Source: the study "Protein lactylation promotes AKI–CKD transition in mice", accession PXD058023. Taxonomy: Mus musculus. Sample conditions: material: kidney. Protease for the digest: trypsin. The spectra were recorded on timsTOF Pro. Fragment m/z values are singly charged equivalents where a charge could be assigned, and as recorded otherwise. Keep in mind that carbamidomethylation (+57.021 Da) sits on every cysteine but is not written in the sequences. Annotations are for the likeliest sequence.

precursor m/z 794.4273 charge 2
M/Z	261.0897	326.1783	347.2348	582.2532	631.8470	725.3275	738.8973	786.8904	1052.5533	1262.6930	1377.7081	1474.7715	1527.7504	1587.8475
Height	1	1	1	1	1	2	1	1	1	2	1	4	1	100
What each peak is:
* 725.3275 = y_6+
* 1052.5533 = y_8+ +LK(hib)
* 1262.6930 = y_10+ +PL
* 631.8470 = y_10++
* 1377.7081 = y_11+ +D
* 1474.7715 = y_12+ +P
* 326.1783 = b_3+ +LPD
* 1587.8475 = parent+
Candidates, best first:
- LPDPLLK(hib)DMFGQK - low, 40%
- none of these - low, 60%
Neutral mass: 1586.840 Da